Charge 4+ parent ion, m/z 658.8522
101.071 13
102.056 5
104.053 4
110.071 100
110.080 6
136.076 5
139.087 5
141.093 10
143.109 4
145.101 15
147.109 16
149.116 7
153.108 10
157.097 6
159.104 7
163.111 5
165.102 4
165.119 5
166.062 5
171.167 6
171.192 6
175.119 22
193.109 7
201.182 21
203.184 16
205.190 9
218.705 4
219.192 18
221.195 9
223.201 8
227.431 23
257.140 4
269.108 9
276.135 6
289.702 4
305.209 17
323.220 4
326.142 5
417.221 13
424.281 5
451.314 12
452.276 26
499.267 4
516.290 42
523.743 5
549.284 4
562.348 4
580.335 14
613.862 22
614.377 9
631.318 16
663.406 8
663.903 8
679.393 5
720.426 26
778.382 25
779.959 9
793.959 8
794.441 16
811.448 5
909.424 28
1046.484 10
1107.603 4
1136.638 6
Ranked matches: {"(+304.21)-FQVDK(+304.21)VNFHMFDVGGQR": "99%"}
Modified residues: an iTRAQ 8-plex tag on the N-terminus and an iTRAQ 8-plex tag on K5 | Error: -1.7 ppm | Explained intensity: 56% | Cleavages seen: 13 of 16
Peaks accounted for: {"y1+": 175.119, "y4+": 417.221, "y5+": 516.290, "y6+": 631.318, "y7+": 778.382, "y8+": 909.424, "y9+": 1046.484, "y9++": 523.743, "b1+": 452.276, "b2+": 580.335, "b4+": 794.441, "b5++": 613.862, "b6++": 663.406, "b7++": 720.426, "b8++": 793.959, "y5-NH3+": 499.267, "a1+": 424.281, "VG internal": 157.097, "HM internal": 269.108, "Q immonium": 101.071, "M immonium": 104.053, "H immonium": 110.071, "b6++ isotope": 663.903}

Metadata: Sample source (organism): Capra hircus. Sample conditions: strain: Anhui white goat; material: ovary; itraq mix: prepubertal and pubertal ovaries. Digestion of the proteins employed trypsin. Spectrometer: Q Exactive HF.